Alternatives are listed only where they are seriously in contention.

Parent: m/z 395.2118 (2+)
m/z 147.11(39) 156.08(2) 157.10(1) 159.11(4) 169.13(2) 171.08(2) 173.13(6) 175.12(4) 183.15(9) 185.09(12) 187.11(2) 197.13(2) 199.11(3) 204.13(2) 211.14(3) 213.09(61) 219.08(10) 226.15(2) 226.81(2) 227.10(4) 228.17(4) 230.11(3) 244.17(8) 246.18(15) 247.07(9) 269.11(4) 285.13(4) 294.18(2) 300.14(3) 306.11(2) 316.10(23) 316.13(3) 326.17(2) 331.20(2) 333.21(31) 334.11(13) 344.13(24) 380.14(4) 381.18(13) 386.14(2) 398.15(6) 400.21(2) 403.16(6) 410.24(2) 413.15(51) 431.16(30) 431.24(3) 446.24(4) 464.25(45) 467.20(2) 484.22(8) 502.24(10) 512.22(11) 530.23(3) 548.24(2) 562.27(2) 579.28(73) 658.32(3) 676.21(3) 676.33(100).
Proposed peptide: LPDMSVK
Reliability: high
Not ruled out: none in contention
Theoretical neutral mass: 788.4102 Da; Precursor error: -1.5 ppm; Cleavages seen: 6 of 6; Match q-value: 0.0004; Organism: Homo sapiens; Observed mass: 788.409 Da; Residues whose order the peaks leave open: none
Assigned peaks:
147.11 y1
246.18 y2
333.21 y3
464.25 y4
579.28 y5
676.33 y6
211.14 b2
326.17 b3
228.17 y2-H2O
446.24 y4-H2O
658.32 y6-H2O
183.15 a2
159.11 int SV-CO
185.09 int PD-CO
187.11 int SV
213.09 int PD
219.08 int MS
247.07 int DM
316.10 int DMS-H2O
334.11 int DMS
344.13 int PDM
431.16 int PDMS
530.23 int PDMSV

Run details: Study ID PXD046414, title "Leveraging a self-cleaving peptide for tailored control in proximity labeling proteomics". Source species: Homo sapiens. Conditions of this sample: material: cells; extract: streptavidin pull-down of biotinylated proteins. Enzyme used for proteolysis: trypsin. Note that the instrument was Q Exactive HF. Processing: isotope clusters collapsed and converted to charge 1; other peaks left as measured.